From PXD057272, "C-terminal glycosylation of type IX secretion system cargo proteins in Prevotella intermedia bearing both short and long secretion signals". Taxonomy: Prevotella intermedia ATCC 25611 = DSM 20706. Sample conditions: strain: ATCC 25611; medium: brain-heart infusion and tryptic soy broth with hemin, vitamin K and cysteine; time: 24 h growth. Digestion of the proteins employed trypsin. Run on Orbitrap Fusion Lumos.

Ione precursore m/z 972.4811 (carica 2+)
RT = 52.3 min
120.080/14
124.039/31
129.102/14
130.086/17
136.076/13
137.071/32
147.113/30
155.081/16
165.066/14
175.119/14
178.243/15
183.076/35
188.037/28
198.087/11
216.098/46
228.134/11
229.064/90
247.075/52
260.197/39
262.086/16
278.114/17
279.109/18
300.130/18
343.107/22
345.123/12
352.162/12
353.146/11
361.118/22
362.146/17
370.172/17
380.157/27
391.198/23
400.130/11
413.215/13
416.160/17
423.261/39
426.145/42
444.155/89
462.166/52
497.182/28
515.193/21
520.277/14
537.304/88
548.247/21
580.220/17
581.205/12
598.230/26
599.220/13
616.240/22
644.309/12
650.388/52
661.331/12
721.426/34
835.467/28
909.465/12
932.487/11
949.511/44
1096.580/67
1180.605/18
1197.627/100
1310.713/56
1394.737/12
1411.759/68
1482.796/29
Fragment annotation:
120.080,immonium F
129.102,y1-H2O
130.086,y1-NH3
136.076,immonium Y
147.113,y1
183.076,b2-CH4SO
198.087,NT-H2O internal
216.098,NT internal
228.134,LN internal
229.064,b2-H2O
247.075,b2
260.197,y2
262.086,M[Oxidation]N internal
278.114,NY internal
300.130,NNA internal
343.107,b3-H2O
361.118,b3
391.198,LNY internal
413.215,NNAL internal
423.261,y3
444.155,b4-H2O
462.166,b4
515.193,b5-H2O
520.277,y4-NH3
537.304,y4
616.240,b6-H2O
650.388,y5
721.426,y6
835.467,y7
932.487,y8-NH3
949.511,y8
1096.580,y9
1180.605,y10-NH3
1197.627,y10
1310.713,y11
1394.737,y12-NH3
1411.759,y12
1482.796,y13
Peptide matches:
- [Acetyl]-GM[Oxidation]NTATLTFNNALNYLK, probability 75%
Observed mass: 1942.948 Da